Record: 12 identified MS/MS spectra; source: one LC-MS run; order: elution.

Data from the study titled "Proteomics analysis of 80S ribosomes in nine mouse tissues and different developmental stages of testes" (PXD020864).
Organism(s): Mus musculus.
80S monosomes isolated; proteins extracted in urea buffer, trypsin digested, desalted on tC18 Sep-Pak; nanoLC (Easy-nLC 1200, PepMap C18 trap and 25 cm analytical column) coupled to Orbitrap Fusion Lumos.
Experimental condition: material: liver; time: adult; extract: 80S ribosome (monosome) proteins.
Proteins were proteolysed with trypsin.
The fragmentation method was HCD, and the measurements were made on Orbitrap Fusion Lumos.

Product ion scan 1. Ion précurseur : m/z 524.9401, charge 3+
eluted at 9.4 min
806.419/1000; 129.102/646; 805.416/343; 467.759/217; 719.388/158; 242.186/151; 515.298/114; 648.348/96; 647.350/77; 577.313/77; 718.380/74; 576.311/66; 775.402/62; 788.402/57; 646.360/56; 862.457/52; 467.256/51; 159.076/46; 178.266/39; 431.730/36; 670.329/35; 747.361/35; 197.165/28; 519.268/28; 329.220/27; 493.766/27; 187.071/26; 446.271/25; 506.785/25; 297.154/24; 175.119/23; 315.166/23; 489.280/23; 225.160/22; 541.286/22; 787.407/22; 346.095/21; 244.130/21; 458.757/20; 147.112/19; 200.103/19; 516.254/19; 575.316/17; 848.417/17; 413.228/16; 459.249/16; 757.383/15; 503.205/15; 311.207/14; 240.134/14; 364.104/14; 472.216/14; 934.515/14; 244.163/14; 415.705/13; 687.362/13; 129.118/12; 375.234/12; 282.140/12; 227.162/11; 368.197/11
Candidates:
1) RQQQEKEAEALSR [0.90]
Modified residues: none; Calculated monoisotopic mass: 1571.8016 Da; Share of listed intensity explained: 8%; Precursor neutral mass: 1571.798 Da; Residues the ladder does not order: R1-Q3, L11-S12
Fragment matches:
806.419/1000 = unknown; 129.102/646 = unknown; 805.416/343 = unknown; 467.759/217 = unknown; 719.388/158 = unknown; 242.186/151 = unknown; 515.298/114 = unknown; 648.348/96 = unknown; 647.350/77 = unknown; 577.313/77 = unknown; 718.380/74 = unknown; 576.311/66 = unknown; 775.402/62 = y7; 788.402/57 = unknown; 646.360/56 = y6; 862.457/52 = unknown; 467.256/51 = unknown; 159.076/46 = unknown; 178.266/39 = unknown; 431.730/36 = unknown; 670.329/35 = b5; 747.361/35 = unknown; 197.165/28 = unknown; 519.268/28 = p-NH3+++; 329.220/27 = unknown; 493.766/27 = unknown; 187.071/26 = unknown; 446.271/25 = y4; 506.785/25 = unknown; 297.154/24 = unknown; 175.119/23 = y1; 315.166/23 = y6-NH3++; 489.280/23 = unknown; 225.160/22 = unknown; 541.286/22 = b4; 787.407/22 = unknown; 346.095/21 = unknown; 244.130/21 = unknown; 458.757/20 = unknown; 147.112/19 = unknown; 200.103/19 = unknown; 516.254/19 = unknown; 575.316/17 = y5; 848.417/17 = unknown; 413.228/16 = b3; 459.249/16 = unknown; 757.383/15 = y7-H2O; 503.205/15 = unknown; 311.207/14 = unknown; 240.134/14 = unknown; 364.104/14 = unknown; 472.216/14 = unknown; 934.515/14 = unknown; 244.163/14 = unknown; 415.705/13 = unknown; 687.362/13 = unknown; 129.118/12 = unknown; 375.234/12 = y3; 282.140/12 = unknown; 227.162/11 = unknown; 368.197/11 = unknown
Probable second peptide in the scan: LKSAASLNSR/2 at m/z 523.80, with b2 242.186, b3 329.220, y4 489.280, y5 576.311, y6 647.350, y8 805.416

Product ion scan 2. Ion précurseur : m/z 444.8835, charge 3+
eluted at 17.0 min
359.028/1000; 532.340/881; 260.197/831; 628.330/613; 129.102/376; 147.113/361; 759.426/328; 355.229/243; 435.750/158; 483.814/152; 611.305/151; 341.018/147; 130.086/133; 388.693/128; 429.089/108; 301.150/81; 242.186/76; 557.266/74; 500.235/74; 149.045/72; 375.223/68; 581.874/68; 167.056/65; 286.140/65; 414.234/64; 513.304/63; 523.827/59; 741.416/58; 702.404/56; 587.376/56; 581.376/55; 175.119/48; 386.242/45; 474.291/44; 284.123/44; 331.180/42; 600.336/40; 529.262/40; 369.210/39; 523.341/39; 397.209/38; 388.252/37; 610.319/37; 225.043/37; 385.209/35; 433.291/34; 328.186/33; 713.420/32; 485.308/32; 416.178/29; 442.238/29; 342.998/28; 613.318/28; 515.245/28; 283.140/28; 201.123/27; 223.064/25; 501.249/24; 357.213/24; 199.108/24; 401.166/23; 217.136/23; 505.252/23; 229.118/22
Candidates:
1) RIGDDDRGSWR [0.90]
Modified residues: none; Calculated monoisotopic mass: 1331.6331 Da; Share of listed intensity explained: 4%; Precursor neutral mass: 1331.629 Da; Residues the ladder does not order: R1-D4, G8-W10
Fragment matches:
359.028/1000 = unknown; 532.340/881 = unknown; 260.197/831 = unknown; 628.330/613 = unknown; 129.102/376 = unknown; 147.113/361 = unknown; 759.426/328 = unknown; 355.229/243 = unknown; 435.750/158 = unknown; 483.814/152 = unknown; 611.305/151 = unknown; 341.018/147 = unknown; 130.086/133 = unknown; 388.693/128 = y6++; 429.089/108 = unknown; 301.150/81 = unknown; 242.186/76 = unknown; 557.266/74 = b5; 500.235/74 = unknown; 149.045/72 = unknown; 375.223/68 = unknown; 581.874/68 = unknown; 167.056/65 = unknown; 286.140/65 = unknown; 414.234/64 = unknown; 513.304/63 = unknown; 523.827/59 = unknown; 741.416/58 = unknown; 702.404/56 = unknown; 587.376/56 = unknown; 581.376/55 = unknown; 175.119/48 = y1; 386.242/45 = unknown; 474.291/44 = unknown; 284.123/44 = unknown; 331.180/42 = y5++; 600.336/40 = unknown; 529.262/40 = unknown; 369.210/39 = unknown; 523.341/39 = unknown; 397.209/38 = unknown; 388.252/37 = unknown; 610.319/37 = unknown; 225.043/37 = unknown; 385.209/35 = unknown; 433.291/34 = unknown; 328.186/33 = unknown; 713.420/32 = unknown; 485.308/32 = unknown; 416.178/29 = unknown; 442.238/29 = b4; 342.998/28 = unknown; 613.318/28 = unknown; 515.245/28 = unknown; 283.140/28 = unknown; 201.123/27 = unknown; 223.064/25 = unknown; 501.249/24 = unknown; 357.213/24 = unknown; 199.108/24 = unknown; 401.166/23 = unknown; 217.136/23 = unknown; 505.252/23 = y4; 229.118/22 = unknown
Probable second peptide in the scan: KGDIVDIK/2 at m/z 444.26, with y1 147.113, y2 260.197, b3 301.150, y3 375.223, b4 414.234, y4 474.291, b5 513.304, y5 587.376, b6 628.330, y6 702.404, b7 741.416, y7 759.426

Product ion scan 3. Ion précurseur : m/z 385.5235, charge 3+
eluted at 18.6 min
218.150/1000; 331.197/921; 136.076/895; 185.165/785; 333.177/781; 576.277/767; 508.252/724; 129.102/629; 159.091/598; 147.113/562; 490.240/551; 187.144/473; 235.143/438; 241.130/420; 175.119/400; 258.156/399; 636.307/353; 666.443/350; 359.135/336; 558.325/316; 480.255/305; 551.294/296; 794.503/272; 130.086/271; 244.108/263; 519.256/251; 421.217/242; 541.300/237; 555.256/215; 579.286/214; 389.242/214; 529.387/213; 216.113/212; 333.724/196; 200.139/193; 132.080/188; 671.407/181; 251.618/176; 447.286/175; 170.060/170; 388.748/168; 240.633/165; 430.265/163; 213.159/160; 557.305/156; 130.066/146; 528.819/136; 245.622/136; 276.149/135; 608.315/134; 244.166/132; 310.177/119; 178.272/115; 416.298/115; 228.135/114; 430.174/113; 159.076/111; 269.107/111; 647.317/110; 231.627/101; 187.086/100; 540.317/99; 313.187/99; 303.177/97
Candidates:
1) TRYSAGWDAK [0.99]
Modified residues: none; Calculated monoisotopic mass: 1153.5516 Da; Share of listed intensity explained: 57%; Precursor neutral mass: 1153.549 Da; Residues the ladder does not order: T1-R2
Fragment matches:
218.150/1000 = y2; 331.197/921 = unknown; 136.076/895 = Y immonium; 185.165/785 = unknown; 333.177/781 = y3; 576.277/767 = y5; 508.252/724 = b4; 129.102/629 = y1-H2O; 159.091/598 = W immonium; 147.113/562 = y1; 490.240/551 = b4-H2O; 187.144/473 = unknown; 235.143/438 = unknown; 241.130/420 = b2-NH3; 175.119/400 = unknown; 258.156/399 = b2; 636.307/353 = b6; 666.443/350 = unknown; 359.135/336 = GWD internal; 558.325/316 = unknown; 480.255/305 = a4; 551.294/296 = a5; 794.503/272 = unknown; 130.086/271 = y1-NH3; 244.108/263 = GW internal; 519.256/251 = y4; 421.217/242 = b3; 541.300/237 = unknown; 555.256/215 = unknown; 579.286/214 = b5; 389.242/214 = unknown; 529.387/213 = unknown; 216.113/212 = GW-CO internal; 333.724/196 = unknown; 200.139/193 = y2-H2O; 132.080/188 = unknown; 671.407/181 = unknown; 251.618/176 = y4-NH3++; 447.286/175 = unknown; 170.060/170 = unknown; 388.748/168 = unknown; 240.633/165 = unknown; 430.265/163 = unknown; 213.159/160 = unknown; 557.305/156 = unknown; 130.066/146 = unknown; 528.819/136 = unknown; 245.622/136 = b4-H2O++; 276.149/135 = unknown; 608.315/134 = a6; 244.166/132 = unknown; 310.177/119 = unknown; 178.272/115 = unknown; 416.298/115 = unknown; 228.135/114 = unknown; 430.174/113 = AGWD internal; 159.076/111 = SA internal; 269.107/111 = unknown; 647.317/110 = y6; 231.627/101 = unknown; 187.086/100 = unknown; 540.317/99 = unknown; 313.187/99 = unknown; 303.177/97 = unknown

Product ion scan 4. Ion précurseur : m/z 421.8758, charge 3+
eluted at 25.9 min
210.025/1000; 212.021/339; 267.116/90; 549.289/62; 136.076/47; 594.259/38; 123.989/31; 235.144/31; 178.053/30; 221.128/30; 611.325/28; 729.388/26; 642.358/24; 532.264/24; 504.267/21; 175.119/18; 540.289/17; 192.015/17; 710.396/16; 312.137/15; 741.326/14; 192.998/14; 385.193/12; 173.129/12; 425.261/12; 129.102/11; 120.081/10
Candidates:
1) YVGSM(+15.99)VADIHR [0.90]
Modified residues: oxidation on M5; Calculated monoisotopic mass: 1262.6078 Da; Share of listed intensity explained: 8%; Precursor neutral mass: 1262.606 Da; Residues the ladder does not order: Y1-M5, I9-H10
Fragment matches:
210.025/1000 = unknown; 212.021/339 = unknown; 267.116/90 = unknown; 549.289/62 = unknown; 136.076/47 = Y immonium; 594.259/38 = unknown; 123.989/31 = unknown; 235.144/31 = a2; 178.053/30 = unknown; 221.128/30 = unknown; 611.325/28 = y5; 729.388/26 = unknown; 642.358/24 = unknown; 532.264/24 = unknown; 504.267/21 = unknown; 175.119/18 = y1; 540.289/17 = y4; 192.015/17 = unknown; 710.396/16 = y6; 312.137/15 = unknown; 741.326/14 = unknown; 192.998/14 = unknown; 385.193/12 = unknown; 173.129/12 = unknown; 425.261/12 = y3; 129.102/11 = unknown; 120.081/10 = unknown

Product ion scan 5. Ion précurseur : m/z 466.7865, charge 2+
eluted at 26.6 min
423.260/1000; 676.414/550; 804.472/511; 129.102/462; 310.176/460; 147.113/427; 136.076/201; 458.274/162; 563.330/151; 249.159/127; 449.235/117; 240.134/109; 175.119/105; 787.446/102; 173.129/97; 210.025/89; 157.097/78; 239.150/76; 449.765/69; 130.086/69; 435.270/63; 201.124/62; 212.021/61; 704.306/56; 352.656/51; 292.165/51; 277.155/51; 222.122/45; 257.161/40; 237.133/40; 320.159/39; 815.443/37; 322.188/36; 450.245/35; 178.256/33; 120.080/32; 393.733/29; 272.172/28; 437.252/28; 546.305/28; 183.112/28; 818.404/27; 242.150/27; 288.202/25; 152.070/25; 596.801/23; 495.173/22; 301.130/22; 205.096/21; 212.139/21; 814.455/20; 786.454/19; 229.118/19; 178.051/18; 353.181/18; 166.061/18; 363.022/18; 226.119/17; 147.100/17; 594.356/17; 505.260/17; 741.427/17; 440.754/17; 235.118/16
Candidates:
1) KQLQLFR [0.99]
Modified residues: none; Calculated monoisotopic mass: 931.5603 Da; Share of listed intensity explained: 32%; Precursor neutral mass: 931.558 Da; Residues the ladder does not order: none
Fragment matches:
423.260/1000 = unknown; 676.414/550 = y5; 804.472/511 = y6; 129.102/462 = unknown; 310.176/460 = unknown; 147.113/427 = unknown; 136.076/201 = unknown; 458.274/162 = p-NH3++; 563.330/151 = y4; 249.159/127 = unknown; 449.235/117 = unknown; 240.134/109 = b2-NH3; 175.119/105 = y1; 787.446/102 = y6-NH3; 173.129/97 = unknown; 210.025/89 = unknown; 157.097/78 = unknown; 239.150/76 = b2-H2O; 449.765/69 = unknown; 130.086/69 = unknown; 435.270/63 = y3; 201.124/62 = unknown; 212.021/61 = unknown; 704.306/56 = unknown; 352.656/51 = unknown; 292.165/51 = unknown; 277.155/51 = unknown; 222.122/45 = unknown; 257.161/40 = b2; 237.133/40 = unknown; 320.159/39 = unknown; 815.443/37 = unknown; 322.188/36 = y2; 450.245/35 = unknown; 178.256/33 = unknown; 120.080/32 = F immonium; 393.733/29 = unknown; 272.172/28 = unknown; 437.252/28 = unknown; 546.305/28 = y4-NH3; 183.112/28 = unknown; 818.404/27 = unknown; 242.150/27 = unknown; 288.202/25 = unknown; 152.070/25 = unknown; 596.801/23 = unknown; 495.173/22 = unknown; 301.130/22 = unknown; 205.096/21 = unknown; 212.139/21 = unknown; 814.455/20 = unknown; 786.454/19 = unknown; 229.118/19 = unknown; 178.051/18 = unknown; 353.181/18 = unknown; 166.061/18 = unknown; 363.022/18 = unknown; 226.119/17 = unknown; 147.100/17 = unknown; 594.356/17 = b5-NH3; 505.260/17 = unknown; 741.427/17 = b6-NH3; 440.754/17 = unknown; 235.118/16 = unknown

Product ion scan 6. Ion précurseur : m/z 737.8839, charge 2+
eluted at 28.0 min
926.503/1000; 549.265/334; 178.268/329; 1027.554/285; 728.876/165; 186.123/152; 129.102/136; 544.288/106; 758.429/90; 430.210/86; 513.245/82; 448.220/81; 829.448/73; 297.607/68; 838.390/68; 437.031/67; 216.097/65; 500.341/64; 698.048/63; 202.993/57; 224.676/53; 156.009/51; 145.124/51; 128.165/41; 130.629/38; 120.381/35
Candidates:
1) FDGKTPATLGPNTR [0.90]
Modified residues: none; Calculated monoisotopic mass: 1473.7576 Da; Share of listed intensity explained: 67%; Precursor neutral mass: 1473.753 Da; Residues the ladder does not order: F1-K4, T8-L9, G10-R14
Fragment matches:
926.503/1000 = y9; 549.265/334 = b5; 178.268/329 = unknown; 1027.554/285 = y10; 728.876/165 = p-H2O++; 186.123/152 = GK internal; 129.102/136 = unknown; 544.288/106 = y5; 758.429/90 = y7; 430.210/86 = b4-H2O; 513.245/82 = unknown; 448.220/81 = b4; 829.448/73 = y8; 297.607/68 = unknown; 838.390/68 = unknown; 437.031/67 = unknown; 216.097/65 = NT internal; 500.341/64 = unknown; 698.048/63 = unknown; 202.993/57 = unknown; 224.676/53 = unknown; 156.009/51 = unknown; 145.124/51 = unknown; 128.165/41 = unknown; 130.629/38 = unknown; 120.381/35 = unknown

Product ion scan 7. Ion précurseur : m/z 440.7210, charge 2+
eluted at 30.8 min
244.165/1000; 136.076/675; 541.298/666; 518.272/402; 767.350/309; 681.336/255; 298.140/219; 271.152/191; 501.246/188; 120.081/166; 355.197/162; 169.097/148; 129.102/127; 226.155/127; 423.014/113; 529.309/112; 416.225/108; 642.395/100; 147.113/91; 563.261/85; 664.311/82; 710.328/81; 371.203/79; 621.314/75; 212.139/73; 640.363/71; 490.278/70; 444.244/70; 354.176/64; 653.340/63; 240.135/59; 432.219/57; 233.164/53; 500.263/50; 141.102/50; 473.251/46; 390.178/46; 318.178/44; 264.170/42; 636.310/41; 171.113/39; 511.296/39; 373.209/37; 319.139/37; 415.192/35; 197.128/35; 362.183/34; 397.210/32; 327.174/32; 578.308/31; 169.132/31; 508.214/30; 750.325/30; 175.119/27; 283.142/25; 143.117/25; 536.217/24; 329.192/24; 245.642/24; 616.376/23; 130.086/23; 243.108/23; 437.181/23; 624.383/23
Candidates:
1) IGFMNNGK [0.90]
Modified residues: none; Calculated monoisotopic mass: 879.4273 Da; Share of listed intensity explained: 16%; Precursor neutral mass: 879.427 Da; Residues the ladder does not order: N6-G7
Fragment matches:
244.165/1000 = unknown; 136.076/675 = unknown; 541.298/666 = unknown; 518.272/402 = unknown; 767.350/309 = y7; 681.336/255 = unknown; 298.140/219 = unknown; 271.152/191 = unknown; 501.246/188 = unknown; 120.081/166 = F immonium; 355.197/162 = unknown; 169.097/148 = unknown; 129.102/127 = y1-H2O; 226.155/127 = unknown; 423.014/113 = unknown; 529.309/112 = unknown; 416.225/108 = unknown; 642.395/100 = unknown; 147.113/91 = y1; 563.261/85 = b5; 664.311/82 = unknown; 710.328/81 = y6; 371.203/79 = unknown; 621.314/75 = unknown; 212.139/73 = unknown; 640.363/71 = unknown; 490.278/70 = unknown; 444.244/70 = unknown; 354.176/64 = unknown; 653.340/63 = unknown; 240.135/59 = unknown; 432.219/57 = y4; 233.164/53 = unknown; 500.263/50 = unknown; 141.102/50 = unknown; 473.251/46 = unknown; 390.178/46 = unknown; 318.178/44 = b3; 264.170/42 = unknown; 636.310/41 = unknown; 171.113/39 = b2; 511.296/39 = unknown; 373.209/37 = unknown; 319.139/37 = unknown; 415.192/35 = y4-NH3; 197.128/35 = unknown; 362.183/34 = unknown; 397.210/32 = unknown; 327.174/32 = unknown; 578.308/31 = unknown; 169.132/31 = unknown; 508.214/30 = unknown; 750.325/30 = y7-NH3; 175.119/27 = unknown; 283.142/25 = unknown; 143.117/25 = a2; 536.217/24 = unknown; 329.192/24 = unknown; 245.642/24 = unknown; 616.376/23 = unknown; 130.086/23 = y1-NH3; 243.108/23 = unknown; 437.181/23 = unknown; 624.383/23 = unknown

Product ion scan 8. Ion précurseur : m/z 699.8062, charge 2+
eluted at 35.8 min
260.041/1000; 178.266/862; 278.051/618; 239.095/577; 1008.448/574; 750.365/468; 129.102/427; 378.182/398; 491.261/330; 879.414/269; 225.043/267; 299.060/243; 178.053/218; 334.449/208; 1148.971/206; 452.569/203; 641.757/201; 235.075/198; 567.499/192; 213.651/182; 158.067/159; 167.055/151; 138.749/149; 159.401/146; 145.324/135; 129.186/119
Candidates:
1) GVSM(+15.99)EEC(+57.02)VLC(+57.02)AK [0.90]
Modified residues: oxidation on M4, carbamidomethylation on C7 and carbamidomethylation on C10; Calculated monoisotopic mass: 1397.5989 Da; Share of listed intensity explained: 29%; Precursor neutral mass: 1397.598 Da; Residues the ladder does not order: G1-M4, C7-V8, C10-K12
Fragment matches:
260.041/1000 = unknown; 178.266/862 = unknown; 278.051/618 = unknown; 239.095/577 = unknown; 1008.448/574 = y8; 750.365/468 = y6; 129.102/427 = a2; 378.182/398 = y3; 491.261/330 = y4; 879.414/269 = y7; 225.043/267 = unknown; 299.060/243 = unknown; 178.053/218 = unknown; 334.449/208 = unknown; 1148.971/206 = unknown; 452.569/203 = unknown; 641.757/201 = unknown; 235.075/198 = unknown; 567.499/192 = unknown; 213.651/182 = unknown; 158.067/159 = unknown; 167.055/151 = unknown; 138.749/149 = unknown; 159.401/146 = unknown; 145.324/135 = unknown; 129.186/119 = unknown

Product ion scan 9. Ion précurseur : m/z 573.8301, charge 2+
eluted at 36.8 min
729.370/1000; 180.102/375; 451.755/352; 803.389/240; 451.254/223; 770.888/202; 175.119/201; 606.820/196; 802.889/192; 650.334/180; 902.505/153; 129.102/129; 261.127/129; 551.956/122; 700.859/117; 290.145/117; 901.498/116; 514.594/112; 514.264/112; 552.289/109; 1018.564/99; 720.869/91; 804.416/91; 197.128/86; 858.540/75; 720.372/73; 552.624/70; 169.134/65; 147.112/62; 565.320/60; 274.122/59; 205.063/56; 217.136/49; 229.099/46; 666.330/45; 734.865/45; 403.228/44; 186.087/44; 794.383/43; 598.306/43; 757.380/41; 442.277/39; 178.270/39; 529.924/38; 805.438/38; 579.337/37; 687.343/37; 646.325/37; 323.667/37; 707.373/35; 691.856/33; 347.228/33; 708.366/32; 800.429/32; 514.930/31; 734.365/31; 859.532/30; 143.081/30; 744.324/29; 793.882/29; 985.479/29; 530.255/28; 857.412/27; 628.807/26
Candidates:
1) KC(+57.02)GVEIISLK [0.90]
Modified residues: carbamidomethylation on C2; Calculated monoisotopic mass: 1145.6478 Da; Share of listed intensity explained: 8%; Precursor neutral mass: 1145.646 Da; Residues the ladder does not order: G3-I6, S8-L9
Fragment matches:
729.370/1000 = unknown; 180.102/375 = unknown; 451.755/352 = unknown; 803.389/240 = unknown; 451.254/223 = unknown; 770.888/202 = unknown; 175.119/201 = unknown; 606.820/196 = unknown; 802.889/192 = unknown; 650.334/180 = unknown; 902.505/153 = unknown; 129.102/129 = y1-H2O; 261.127/129 = unknown; 551.956/122 = unknown; 700.859/117 = unknown; 290.145/117 = unknown; 901.498/116 = unknown; 514.594/112 = unknown; 514.264/112 = unknown; 552.289/109 = unknown; 1018.564/99 = y9; 720.869/91 = unknown; 804.416/91 = unknown; 197.128/86 = unknown; 858.540/75 = y8; 720.372/73 = unknown; 552.624/70 = unknown; 169.134/65 = unknown; 147.112/62 = y1; 565.320/60 = p-NH3++; 274.122/59 = unknown; 205.063/56 = unknown; 217.136/49 = unknown; 229.099/46 = unknown; 666.330/45 = unknown; 734.865/45 = unknown; 403.228/44 = unknown; 186.087/44 = unknown; 794.383/43 = unknown; 598.306/43 = unknown; 757.380/41 = unknown; 442.277/39 = unknown; 178.270/39 = unknown; 529.924/38 = unknown; 805.438/38 = unknown; 579.337/37 = unknown; 687.343/37 = b6; 646.325/37 = unknown; 323.667/37 = unknown; 707.373/35 = unknown; 691.856/33 = unknown; 347.228/33 = y3; 708.366/32 = unknown; 800.429/32 = b7; 514.930/31 = unknown; 734.365/31 = unknown; 859.532/30 = unknown; 143.081/30 = unknown; 744.324/29 = unknown; 793.882/29 = unknown; 985.479/29 = unknown; 530.255/28 = unknown; 857.412/27 = unknown; 628.807/26 = unknown
Probable second peptide in the scan: AAMLGQEDPPQHGLPR/3 at m/z 572.95, with b2 143.081, y1 175.119, b3 274.122, y4 442.277, y5 579.337, y8 901.498

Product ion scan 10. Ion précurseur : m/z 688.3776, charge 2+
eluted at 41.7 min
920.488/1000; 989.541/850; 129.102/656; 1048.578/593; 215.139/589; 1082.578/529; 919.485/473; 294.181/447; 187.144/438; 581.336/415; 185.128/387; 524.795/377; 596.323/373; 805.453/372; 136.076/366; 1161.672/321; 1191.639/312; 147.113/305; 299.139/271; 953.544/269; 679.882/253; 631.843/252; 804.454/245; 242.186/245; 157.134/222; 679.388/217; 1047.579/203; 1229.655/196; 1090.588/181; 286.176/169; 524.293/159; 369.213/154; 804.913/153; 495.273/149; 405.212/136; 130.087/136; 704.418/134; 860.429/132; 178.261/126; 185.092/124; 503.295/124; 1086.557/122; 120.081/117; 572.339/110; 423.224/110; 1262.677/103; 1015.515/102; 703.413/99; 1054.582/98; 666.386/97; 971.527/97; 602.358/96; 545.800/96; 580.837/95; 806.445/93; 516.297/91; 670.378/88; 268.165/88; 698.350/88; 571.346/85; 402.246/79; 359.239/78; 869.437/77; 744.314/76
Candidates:
1) LATTPVRVDEFK [0.90]
Modified residues: none; Calculated monoisotopic mass: 1374.7507 Da; Share of listed intensity explained: 42%; Precursor neutral mass: 1374.741 Da; Residues the ladder does not order: P5-D9
Fragment matches:
920.488/1000 = unknown; 989.541/850 = y8; 129.102/656 = y1-H2O; 1048.578/593 = unknown; 215.139/589 = unknown; 1082.578/529 = b10; 919.485/473 = unknown; 294.181/447 = y2; 187.144/438 = unknown; 581.336/415 = unknown; 185.128/387 = b2; 524.795/377 = unknown; 596.323/373 = y10++; 805.453/372 = unknown; 136.076/366 = unknown; 1161.672/321 = unknown; 1191.639/312 = y10; 147.113/305 = y1; 299.139/271 = unknown; 953.544/269 = b9; 679.882/253 = unknown; 631.843/252 = y11++; 804.454/245 = unknown; 242.186/245 = unknown; 157.134/222 = a2; 679.388/217 = unknown; 1047.579/203 = unknown; 1229.655/196 = b11; 1090.588/181 = y9; 286.176/169 = b3; 524.293/159 = unknown; 369.213/154 = b4-H2O; 804.913/153 = unknown; 495.273/149 = y8++; 405.212/136 = y3-H2O; 130.087/136 = y1-NH3; 704.418/134 = unknown; 860.429/132 = unknown; 178.261/126 = unknown; 185.092/124 = unknown; 503.295/124 = unknown; 1086.557/122 = unknown; 120.081/117 = F immonium; 572.339/110 = unknown; 423.224/110 = y3; 1262.677/103 = y11; 1015.515/102 = unknown; 703.413/99 = unknown; 1054.582/98 = a10; 666.386/97 = unknown; 971.527/97 = y8-H2O; 602.358/96 = unknown; 545.800/96 = y9++; 580.837/95 = unknown; 806.445/93 = unknown; 516.297/91 = unknown; 670.378/88 = unknown; 268.165/88 = b3-H2O; 698.350/88 = unknown; 571.346/85 = unknown; 402.246/79 = unknown; 359.239/78 = unknown; 869.437/77 = unknown; 744.314/76 = unknown
Probable second peptide in the scan: TLLKDTTVTGLGR/2 at m/z 687.90, with b2 215.139, y4 402.246, y5 503.295, b5 571.346, y6 602.358, y7 703.413, y8 804.454, y9 919.485, y10 1047.579

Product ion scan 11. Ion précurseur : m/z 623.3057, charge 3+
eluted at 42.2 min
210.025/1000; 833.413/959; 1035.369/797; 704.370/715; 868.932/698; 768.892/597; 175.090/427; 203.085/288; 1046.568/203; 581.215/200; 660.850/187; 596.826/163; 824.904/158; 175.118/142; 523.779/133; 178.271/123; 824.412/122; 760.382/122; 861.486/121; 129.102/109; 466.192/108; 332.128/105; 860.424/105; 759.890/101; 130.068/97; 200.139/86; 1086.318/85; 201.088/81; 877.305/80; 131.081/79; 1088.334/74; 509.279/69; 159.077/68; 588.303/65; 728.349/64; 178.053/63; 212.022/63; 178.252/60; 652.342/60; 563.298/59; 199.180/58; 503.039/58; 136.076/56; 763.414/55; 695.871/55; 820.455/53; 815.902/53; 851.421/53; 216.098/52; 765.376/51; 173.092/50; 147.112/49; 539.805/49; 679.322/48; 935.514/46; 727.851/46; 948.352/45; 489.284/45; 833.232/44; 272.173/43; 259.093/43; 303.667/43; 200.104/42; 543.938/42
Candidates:
1) MAEESQNTVLTFRGER [0.99]
Modified residues: none; Calculated monoisotopic mass: 1866.8894 Da; Share of listed intensity explained: 53%; Precursor neutral mass: 1866.895 Da; Residues the ladder does not order: V9-E15
Fragment matches:
210.025/1000 = unknown; 833.413/959 = y14++; 1035.369/797 = unknown; 704.370/715 = y12++; 868.932/698 = y15++; 768.892/597 = y13++; 175.090/427 = a2; 203.085/288 = b2; 1046.568/203 = unknown; 581.215/200 = unknown; 660.850/187 = y11++; 596.826/163 = y10++; 824.904/158 = y14-NH3++; 175.118/142 = y1; 523.779/133 = unknown; 178.271/123 = unknown; 824.412/122 = y14-H2O++; 760.382/122 = y13-NH3++; 861.486/121 = unknown; 129.102/109 = unknown; 466.192/108 = unknown; 332.128/105 = b3; 860.424/105 = y15-NH3++; 759.890/101 = y13-H2O++; 130.068/97 = unknown; 200.139/86 = unknown; 1086.318/85 = unknown; 201.088/81 = AE internal; 877.305/80 = unknown; 131.081/79 = unknown; 1088.334/74 = unknown; 509.279/69 = unknown; 159.077/68 = unknown; 588.303/65 = unknown; 728.349/64 = unknown; 178.053/63 = unknown; 212.022/63 = unknown; 178.252/60 = unknown; 652.342/60 = y11-NH3++; 563.298/59 = unknown; 199.180/58 = unknown; 503.039/58 = unknown; 136.076/56 = unknown; 763.414/55 = unknown; 695.871/55 = unknown; 820.455/53 = unknown; 815.902/53 = unknown; 851.421/53 = unknown; 216.098/52 = SQ internal; 765.376/51 = unknown; 173.092/50 = AE-CO internal; 147.112/49 = unknown; 539.805/49 = y9++; 679.322/48 = unknown; 935.514/46 = unknown; 727.851/46 = unknown; 948.352/45 = unknown; 489.284/45 = y8++; 833.232/44 = unknown; 272.173/43 = unknown; 259.093/43 = EE internal; 303.667/43 = unknown; 200.104/42 = unknown; 543.938/42 = unknown

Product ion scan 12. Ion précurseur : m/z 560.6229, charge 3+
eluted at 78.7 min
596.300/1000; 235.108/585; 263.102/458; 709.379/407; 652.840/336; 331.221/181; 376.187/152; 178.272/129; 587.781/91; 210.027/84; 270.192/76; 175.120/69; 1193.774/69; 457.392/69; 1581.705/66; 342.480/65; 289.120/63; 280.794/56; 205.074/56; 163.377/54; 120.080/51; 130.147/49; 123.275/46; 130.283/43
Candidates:
1) DFLIPVAWYEDRR [0.90]
Modified residues: none; Calculated monoisotopic mass: 1678.8467 Da; Share of listed intensity explained: 78%; Precursor neutral mass: 1678.847 Da; Residues the ladder does not order: D1-F2, P5-D11
Fragment matches:
596.300/1000 = y9++; 235.108/585 = a2; 263.102/458 = b2; 709.379/407 = y11++; 652.840/336 = y10++; 331.221/181 = y2; 376.187/152 = b3; 178.272/129 = unknown; 587.781/91 = y9-NH3++; 210.027/84 = unknown; 270.192/76 = unknown; 175.120/69 = y1; 1193.774/69 = unknown; 457.392/69 = unknown; 1581.705/66 = unknown; 342.480/65 = unknown; 289.120/63 = unknown; 280.794/56 = unknown; 205.074/56 = unknown; 163.377/54 = unknown; 120.080/51 = F immonium; 130.147/49 = unknown; 123.275/46 = unknown; 130.283/43 = unknown